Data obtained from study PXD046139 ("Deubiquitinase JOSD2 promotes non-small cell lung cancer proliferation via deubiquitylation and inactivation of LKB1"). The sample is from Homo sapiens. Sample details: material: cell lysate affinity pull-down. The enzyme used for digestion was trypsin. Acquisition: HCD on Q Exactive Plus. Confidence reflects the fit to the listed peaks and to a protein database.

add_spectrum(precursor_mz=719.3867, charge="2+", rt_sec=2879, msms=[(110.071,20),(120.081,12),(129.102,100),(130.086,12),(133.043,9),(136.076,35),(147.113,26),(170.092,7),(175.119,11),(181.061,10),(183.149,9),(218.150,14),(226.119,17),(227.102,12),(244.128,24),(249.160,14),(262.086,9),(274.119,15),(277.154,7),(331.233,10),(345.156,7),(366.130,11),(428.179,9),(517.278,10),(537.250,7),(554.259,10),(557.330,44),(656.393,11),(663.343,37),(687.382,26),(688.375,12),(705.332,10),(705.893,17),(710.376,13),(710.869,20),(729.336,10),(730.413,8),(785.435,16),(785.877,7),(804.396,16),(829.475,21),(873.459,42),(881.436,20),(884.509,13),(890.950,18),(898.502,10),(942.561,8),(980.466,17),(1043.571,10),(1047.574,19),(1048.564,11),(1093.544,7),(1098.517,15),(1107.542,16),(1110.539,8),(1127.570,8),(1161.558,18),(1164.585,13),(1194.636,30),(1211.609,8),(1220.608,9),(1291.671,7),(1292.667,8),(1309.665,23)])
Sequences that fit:
1. KN(+0.98)FYVEVPELAK (99%)
Matched intensity: 51%
Cleavages seen: 10 of 11
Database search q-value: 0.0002
Precursor neutral mass: 1436.759 Da
Order not shown by the fragments: P8-E9
Ion assignments: imm. F = 120.081, y(1)-18 = 129.102, y(1)-17 = 130.086, imm. Y = 136.076, y(1) = 147.113, y(2) = 218.150, b(2)-18 = 226.119, b(2)-17 = 227.102, b(2) = 244.128, y(3) = 331.233, b(4) = 554.259, y(5) = 557.330, y(6) = 656.393, precursor-18^2 = 710.376, precursor-17^2 = 710.869, y(7) = 785.435, b(7) = 881.436, y(8) = 884.509, y(9) = 1047.574, b(9) = 1107.542, y(10) = 1194.636, b(10) = 1220.608, b(11) = 1291.671, b(11) 13C = 1292.667, y(11) = 1309.665